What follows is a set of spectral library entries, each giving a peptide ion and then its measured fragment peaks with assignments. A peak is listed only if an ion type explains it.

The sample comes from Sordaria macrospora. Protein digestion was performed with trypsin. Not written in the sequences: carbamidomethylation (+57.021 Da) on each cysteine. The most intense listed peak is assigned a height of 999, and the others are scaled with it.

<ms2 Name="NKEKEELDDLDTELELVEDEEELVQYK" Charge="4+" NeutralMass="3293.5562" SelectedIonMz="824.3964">
<MZ>243.133 245.076 259.093 310.176 420.224 421.209 438.235 537.303 650.389 779.434 871.454 908.472 986.481 1037.515 1152.543 1214.593 1263.571 1281.583 1329.622 1380.647 1541.685 1559.703 1672.789 1783.816 1801.832 1896.914 1914.921 2013.985 2516.142 2645.170</MZ>
<intensity>167 105 114 360 195 294 427 474 245 181 113 274 111 214 478 118 163 694 182 274 233 777 459 253 999 154 629 255 110 287</intensity>
<ann>"int. EL" "int. ED" "int. EE" "y2+" "y3-H2O+" "y3-NH3+" "y3+" "y4+" "y5+" "y6+" "b7+" "y7+" "b8+" "y8+" "y9+" "b10+" "y10-H2O+" "y10+" "b11+" "y11+" "b13-H2O+" "b13+" "b14+" "b15-H2O+" "b15+" "b16-H2O+" "b16+" "b17+" "b21+" "b22+"</ann>
</ms2>
Estimated probability: 98%

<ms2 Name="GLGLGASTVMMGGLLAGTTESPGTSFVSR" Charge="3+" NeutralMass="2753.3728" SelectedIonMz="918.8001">
<MZ>228.134 262.152 313.223 341.220 361.219 451.271 508.290 538.293 595.316 696.369 738.413 753.391 833.415 850.440 869.448 937.475 1000.495 1018.496 1048.511 1066.515 1114.542 1132.547 1167.565 1227.624 1245.633 1268.608 1307.616 1325.635 1378.661 1379.646 1396.673</MZ>
<intensity>115 53 69 37 30 50 52 24 77 32 67 97 28 999 49 689 57 44 38 379 83 155 262 109 200 98 93 412 94 72 110</intensity>
<ann>"b3+" "y2+" "a4+" "b4+" "y3+" "b6-H2O+" "y4+" "b7-H2O+" "y5+" "y6+" "b9-H2O+" "y7+" "y8-NH3+" "y8+" "b10-H2O+" "y9+" "b11-H2O+" "b11+" "y10-H2O+" "y10+" "b13-H2O+" "b13+" "y11+" "b14-H2O+" "b14+" "y12+" "y13-H2O+" "y13+" "y14-H2O+" "y14-NH3+" "y14+"</ann>
</ms2>
Estimated probability: 99%